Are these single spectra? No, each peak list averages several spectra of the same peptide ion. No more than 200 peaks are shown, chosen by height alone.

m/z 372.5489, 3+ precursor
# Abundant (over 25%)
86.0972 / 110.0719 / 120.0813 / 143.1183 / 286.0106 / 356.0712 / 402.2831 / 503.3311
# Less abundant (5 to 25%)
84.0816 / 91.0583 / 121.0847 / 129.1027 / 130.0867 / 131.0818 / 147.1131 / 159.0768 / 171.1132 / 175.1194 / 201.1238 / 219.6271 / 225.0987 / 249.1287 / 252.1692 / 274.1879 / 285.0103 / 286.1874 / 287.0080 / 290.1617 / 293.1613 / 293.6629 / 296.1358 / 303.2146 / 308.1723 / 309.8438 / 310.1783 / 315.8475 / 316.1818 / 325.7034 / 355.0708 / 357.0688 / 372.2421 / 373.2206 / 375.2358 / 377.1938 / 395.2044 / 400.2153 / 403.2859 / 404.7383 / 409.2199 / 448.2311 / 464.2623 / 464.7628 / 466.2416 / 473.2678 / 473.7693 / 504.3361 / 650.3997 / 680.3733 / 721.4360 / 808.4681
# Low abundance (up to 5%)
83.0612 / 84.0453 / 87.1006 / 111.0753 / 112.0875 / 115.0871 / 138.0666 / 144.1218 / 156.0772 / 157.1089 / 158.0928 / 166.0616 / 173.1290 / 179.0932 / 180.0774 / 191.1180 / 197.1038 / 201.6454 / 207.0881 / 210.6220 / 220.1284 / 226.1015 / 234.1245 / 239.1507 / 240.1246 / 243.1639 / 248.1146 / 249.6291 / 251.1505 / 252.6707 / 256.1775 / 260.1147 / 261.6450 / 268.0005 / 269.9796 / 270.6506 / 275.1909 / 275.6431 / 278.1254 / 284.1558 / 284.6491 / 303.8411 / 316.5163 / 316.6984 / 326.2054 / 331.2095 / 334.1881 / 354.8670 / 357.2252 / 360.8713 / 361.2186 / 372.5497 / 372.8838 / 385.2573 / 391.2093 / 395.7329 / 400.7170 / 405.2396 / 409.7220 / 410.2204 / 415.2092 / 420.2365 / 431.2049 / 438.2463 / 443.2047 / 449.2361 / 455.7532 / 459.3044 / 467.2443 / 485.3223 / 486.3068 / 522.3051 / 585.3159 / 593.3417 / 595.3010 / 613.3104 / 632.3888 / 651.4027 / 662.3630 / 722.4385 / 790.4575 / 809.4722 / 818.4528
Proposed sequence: GLHSAFTVRK (0.99)
Modifications: none; Molecular formula: C50H82N16O13; Calculated monoisotopic mass: 1114.6247 Da; Intensity explained: 68%; Source protein: Large ribosomal subunit protein bL19 (rplS, P0A7K6); Location: 54-63; Species: Escherichia coli
Fragment assignments: 84.0816 = imm(K-NH3) | 86.0972 = imm(L/I) | 87.1006 = imm(L/I) isotope | 110.0719 = imm(H) | 111.0753 = imm(H) isotope | 112.0875 = imm(R-NH3) | 120.0813 = imm(F) | 121.0847 = imm(F) isotope | 129.1027 = y1-H2O | 130.0867 = y1-NH3 | 131.0818 = int SA-CO | 143.1183 = a2 | 144.1218 = a2 isotope | 147.1131 = y1 | 159.0768 = int SA | 171.1132 = b2 | 173.1290 = int TV-CO | 197.1038 = int HS-CO | 201.1238 = int TV | 201.6454 = y3 2+ | 207.0881 = int HS-H2O | 225.0987 = int HS | 226.1015 = int HS isotope | 243.1639 = y4-H2O 2+ | 249.1287 = int FT | 251.1505 = int LH | 252.1692 = y4 2+ | 252.6707 = y4 2+ isotope | 256.1775 = int VR | 278.1254 = int HSA-H2O | 286.1874 = y2-NH3 | 290.1617 = b3-H2O | 296.1358 = int HSA | 303.2146 = y2 | 308.1723 = b3 | 315.8475 = y8 3+ | 316.1818 = y8 3+ isotope | 316.5163 = y8 3+ 2nd isotope | 316.6984 = y5-H2O 2+ | 325.7034 = y5 2+ | 326.2054 = y5 2+ isotope | 357.2252 = int TVR | 361.2186 = y6 2+ | 372.5497 = parent 3+ | 372.8838 = parent 3+ isotope | 377.1938 = b4-H2O | 385.2573 = y3-NH3 | 395.2044 = b4 | 395.7329 = y7-H2O 2+ | 402.2831 = y3 | 403.2859 = y3 isotope | 404.7383 = y7 2+ | 405.2396 = y7 2+ isotope | 409.2199 = int LHSA | 410.2204 = int LHSA isotope | 438.2463 = a5 | 443.2047 = int HSAF | 448.2311 = b5-H2O | 449.2361 = b5-H2O isotope | 464.2623 = y8-H2O 2+ | 464.7628 = y8-H2O 2+ isotope | 466.2416 = b5 | 467.2443 = b5 isotope | 473.2678 = y8 2+ | 473.7693 = y8 2+ isotope | 485.3223 = y4-H2O | 486.3068 = y4-NH3 | 503.3311 = y4 | 504.3361 = y4 isotope | 585.3159 = a6 | 595.3010 = b6-H2O | 613.3104 = b6 | 632.3888 = y5-H2O | 650.3997 = y5 | 651.4027 = y5 isotope | 721.4360 = y6 | 722.4385 = y6 isotope | 790.4575 = y7-H2O | 808.4681 = y7 | 809.4722 = y7 isotope

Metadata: The sample under study is from Escherichia coli. The technique used to fragment the peptides was HCD.